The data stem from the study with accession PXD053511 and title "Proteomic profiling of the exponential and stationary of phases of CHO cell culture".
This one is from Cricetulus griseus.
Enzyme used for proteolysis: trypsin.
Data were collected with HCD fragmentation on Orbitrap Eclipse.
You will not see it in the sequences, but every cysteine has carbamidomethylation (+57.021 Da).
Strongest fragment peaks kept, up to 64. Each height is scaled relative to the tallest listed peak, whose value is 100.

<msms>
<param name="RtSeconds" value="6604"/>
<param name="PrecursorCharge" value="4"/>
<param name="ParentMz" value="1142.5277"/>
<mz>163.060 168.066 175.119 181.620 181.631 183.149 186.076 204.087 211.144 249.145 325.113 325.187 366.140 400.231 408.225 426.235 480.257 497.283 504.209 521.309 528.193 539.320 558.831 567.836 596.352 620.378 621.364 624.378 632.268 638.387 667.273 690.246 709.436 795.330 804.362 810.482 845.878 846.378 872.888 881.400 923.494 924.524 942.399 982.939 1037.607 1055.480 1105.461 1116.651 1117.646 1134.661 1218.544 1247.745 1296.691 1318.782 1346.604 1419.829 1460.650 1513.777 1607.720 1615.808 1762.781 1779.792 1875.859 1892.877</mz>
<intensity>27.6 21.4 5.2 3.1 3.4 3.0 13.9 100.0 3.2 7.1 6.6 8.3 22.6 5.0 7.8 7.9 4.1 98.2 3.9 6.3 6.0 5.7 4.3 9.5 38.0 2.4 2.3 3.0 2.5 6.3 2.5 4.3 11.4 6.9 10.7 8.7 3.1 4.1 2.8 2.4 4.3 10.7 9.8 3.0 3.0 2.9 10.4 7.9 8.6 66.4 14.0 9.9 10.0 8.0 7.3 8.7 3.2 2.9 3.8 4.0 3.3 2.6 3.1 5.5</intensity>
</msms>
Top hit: no confident match
Precursor neutral mass: 4566.082 Da